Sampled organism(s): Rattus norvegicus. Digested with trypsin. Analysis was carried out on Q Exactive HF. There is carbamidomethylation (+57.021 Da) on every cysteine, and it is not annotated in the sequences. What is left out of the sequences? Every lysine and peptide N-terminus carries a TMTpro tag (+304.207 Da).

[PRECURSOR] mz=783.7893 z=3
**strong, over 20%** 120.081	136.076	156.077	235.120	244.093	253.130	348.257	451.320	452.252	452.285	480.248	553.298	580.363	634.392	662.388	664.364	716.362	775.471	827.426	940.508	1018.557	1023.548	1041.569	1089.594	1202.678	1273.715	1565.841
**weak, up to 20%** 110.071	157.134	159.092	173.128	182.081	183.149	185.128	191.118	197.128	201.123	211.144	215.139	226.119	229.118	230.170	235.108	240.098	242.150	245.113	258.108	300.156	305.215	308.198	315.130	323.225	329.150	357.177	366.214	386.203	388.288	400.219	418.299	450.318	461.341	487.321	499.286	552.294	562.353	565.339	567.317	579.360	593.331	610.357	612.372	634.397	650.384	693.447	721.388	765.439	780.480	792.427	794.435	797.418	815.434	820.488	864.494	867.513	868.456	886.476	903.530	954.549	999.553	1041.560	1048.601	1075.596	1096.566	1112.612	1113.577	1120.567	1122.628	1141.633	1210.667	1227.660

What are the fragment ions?
b7+ at 1089.594, b4+ at 775.471, b3+ at 662.388, y2+ at 253.130, b6+ at 1018.557, y1+ at 156.077, a3+ at 634.392, b8+ at 1202.678, b9+ at 1273.715, b1+ at 452.252, internal-PIIQ at 452.285, y2-H2O+ at 235.120, internal-IQD at 357.177, y3+ at 366.214, whole tag at 305.215, internal-QDA at 315.130, internal-DAL at 300.156, internal-PIIQD at 567.317, immonium H at 110.071, b5+ at 903.530, internal-LTNA at 400.219, internal-TNAV at 386.203, y8+ at 864.494, y11-H2O++ at 565.339

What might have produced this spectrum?
  M(ox)PIIQDALAVLTNAVIIPH, very strong, 99%

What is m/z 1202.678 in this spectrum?
Ion b8+ is the peak at m/z 1202.678: the first 8 residues (MPIIQDAL), charge 1+.